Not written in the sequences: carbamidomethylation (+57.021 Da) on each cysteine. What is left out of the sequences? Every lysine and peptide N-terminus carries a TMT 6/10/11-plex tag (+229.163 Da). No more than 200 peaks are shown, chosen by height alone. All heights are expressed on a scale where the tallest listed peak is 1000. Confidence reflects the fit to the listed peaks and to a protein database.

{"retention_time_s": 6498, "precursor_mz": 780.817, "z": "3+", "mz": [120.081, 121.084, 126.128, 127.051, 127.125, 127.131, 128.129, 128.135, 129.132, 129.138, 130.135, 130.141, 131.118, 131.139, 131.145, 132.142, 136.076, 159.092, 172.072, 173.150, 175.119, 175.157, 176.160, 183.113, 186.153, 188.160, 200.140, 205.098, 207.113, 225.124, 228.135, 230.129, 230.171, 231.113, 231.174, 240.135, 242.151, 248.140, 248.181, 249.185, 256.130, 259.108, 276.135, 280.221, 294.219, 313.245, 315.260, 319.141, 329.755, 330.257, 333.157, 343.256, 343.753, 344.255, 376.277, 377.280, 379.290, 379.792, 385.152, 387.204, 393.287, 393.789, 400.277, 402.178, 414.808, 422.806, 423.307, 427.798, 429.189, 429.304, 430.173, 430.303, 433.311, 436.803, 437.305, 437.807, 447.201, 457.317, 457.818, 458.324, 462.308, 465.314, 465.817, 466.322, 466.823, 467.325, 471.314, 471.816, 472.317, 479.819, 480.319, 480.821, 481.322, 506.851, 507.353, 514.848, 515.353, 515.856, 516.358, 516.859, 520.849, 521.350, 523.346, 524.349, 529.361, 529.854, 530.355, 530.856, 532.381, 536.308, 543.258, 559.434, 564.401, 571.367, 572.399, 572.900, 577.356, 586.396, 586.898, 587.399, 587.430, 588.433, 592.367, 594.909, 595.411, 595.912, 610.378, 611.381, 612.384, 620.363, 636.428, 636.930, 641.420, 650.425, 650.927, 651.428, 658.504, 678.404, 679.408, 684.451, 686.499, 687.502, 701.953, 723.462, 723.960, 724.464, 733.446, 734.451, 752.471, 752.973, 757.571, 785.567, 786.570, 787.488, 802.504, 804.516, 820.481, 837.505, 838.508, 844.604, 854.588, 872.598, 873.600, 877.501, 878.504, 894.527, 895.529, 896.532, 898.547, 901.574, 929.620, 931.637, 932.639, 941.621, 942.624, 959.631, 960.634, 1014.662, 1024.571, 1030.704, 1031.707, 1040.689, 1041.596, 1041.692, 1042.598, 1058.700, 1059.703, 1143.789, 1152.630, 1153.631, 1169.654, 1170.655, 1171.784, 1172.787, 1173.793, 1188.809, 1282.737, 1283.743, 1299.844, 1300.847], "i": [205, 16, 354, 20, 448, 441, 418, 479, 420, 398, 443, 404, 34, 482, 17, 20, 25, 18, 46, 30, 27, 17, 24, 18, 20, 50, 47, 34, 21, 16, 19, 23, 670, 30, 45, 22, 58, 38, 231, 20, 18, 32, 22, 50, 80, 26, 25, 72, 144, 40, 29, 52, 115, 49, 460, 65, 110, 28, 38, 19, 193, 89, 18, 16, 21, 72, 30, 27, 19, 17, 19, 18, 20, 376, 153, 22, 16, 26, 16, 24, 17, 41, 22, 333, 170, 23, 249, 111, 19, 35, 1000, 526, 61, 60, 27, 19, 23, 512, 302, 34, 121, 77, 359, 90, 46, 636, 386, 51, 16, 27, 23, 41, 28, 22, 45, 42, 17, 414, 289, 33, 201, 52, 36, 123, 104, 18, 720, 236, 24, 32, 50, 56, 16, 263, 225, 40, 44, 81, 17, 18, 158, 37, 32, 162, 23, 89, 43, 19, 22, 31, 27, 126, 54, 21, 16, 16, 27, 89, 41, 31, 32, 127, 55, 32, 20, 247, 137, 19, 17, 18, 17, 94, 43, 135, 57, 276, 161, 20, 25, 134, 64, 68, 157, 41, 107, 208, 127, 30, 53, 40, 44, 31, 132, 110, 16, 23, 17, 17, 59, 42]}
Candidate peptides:
1. KVVSSVLQFGNISFK: 99%
PTMs: only the fixed ones
Elemental formula: C101[13C]12H185N22[15N]3O27
Calculated monoisotopic mass: 2339.4185 Da
Matched intensity: 81%
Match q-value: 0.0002
Taxon: Mus musculus
Precursor neutral mass: 2339.429 Da
Cleavage: one end was not made by the enzyme
Interpreted peaks: 376.277 y1, 523.346 y2, 610.378 y3, 723.462 y4, 837.505 y5, 894.527 y6, 1041.596 y7, 1169.654 y8, 1282.737 y9, 877.501 y14++, 587.430 b1, 294.219 b1++, 686.499 b2, 343.753 b2++, 785.567 b3, 393.287 b3++, 872.598 b4, 436.803 b4++, 959.631 b5, 480.319 b5++, 1058.700 b6, 529.854 b6++, 1171.784 b7, 586.396 b7++, 1299.844 b8, 650.425 b8++, 752.471 b10++, 592.367 y3-H2O, 820.481 y5-NH3, 1024.571 y7-NH3, 1152.630 y8-NH3, 854.588 b4-H2O, 427.798 b4-H2O++, 941.621 b5-H2O, 471.314 b5-H2O++, 1040.689 b6-H2O, 520.849 b6-H2O++, 641.420 b8-H2O++, 559.434 a1, 658.504 a2, 757.571 a3, 844.604 a4, 931.637 a5, 1030.704 a6, 1143.789 a7, 172.072 GN internal, 200.140 NI-CO internal, 205.098 FG internal, 228.135 NI internal, 242.151 LQ internal, 248.140 QF-CO internal, 276.135 QF internal, 319.141 FGN internal, 333.157 QFG internal, 447.201 QFGN internal, 120.081 imm. F, 230.171 whole tag, 126.128 reporter, 127.125 reporter, 127.131 reporter, 128.129 reporter, 128.135 reporter, 129.132 reporter, 129.138 reporter, 130.135 reporter, 130.141 reporter, 131.139 reporter, 131.145 reporter, 121.084 imm. F iso1, 132.142 reporter iso1, 231.174 whole tag iso1, 344.255 b2++ iso1, 377.280 y1 iso1, 393.789 b3++ iso1, 437.305 b4++ iso1, 437.807 b4++ iso2, 471.816 b5-H2O++ iso1, 472.317 b5-H2O++ iso2, 480.821 b5++ iso1, 481.322 b5++ iso2, 521.350 b6-H2O++ iso1, 524.349 y2 iso1, 530.355 b6++ iso1, 530.856 b6++ iso2, 586.898 b7++ iso1, 587.399 b7++ iso2, 588.433 b1 iso1, 611.381 y3 iso1, 612.384 y3 iso2, 650.927 b8++ iso1, 651.428 b8++ iso2, 687.502 b2 iso1, 724.464 y4 iso1, 752.973 b10++ iso1, 786.570 b3 iso1, 838.508 y5 iso1, 873.600 b4 iso1, 895.529 y6 iso1, 896.532 y6 iso2, 932.639 a5 iso1, 942.624 b5-H2O iso1, 960.634 b5 iso1, 1031.707 a6 iso1, 1041.692 b6-H2O iso1, 1042.598 y7 iso1, 1059.703 b6 iso1, 1153.631 y8-NH3 iso1, 1170.655 y8 iso1, 1172.787 b7 iso1, 1173.793 b7 iso2, 1283.743 y9 iso1, 1300.847 b8 iso1

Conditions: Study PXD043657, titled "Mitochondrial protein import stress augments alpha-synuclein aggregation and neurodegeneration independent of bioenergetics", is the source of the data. The sample under study is from Mus musculus. The protease used was trypsin. The instrument in this experiment was Orbitrap Fusion Lumos.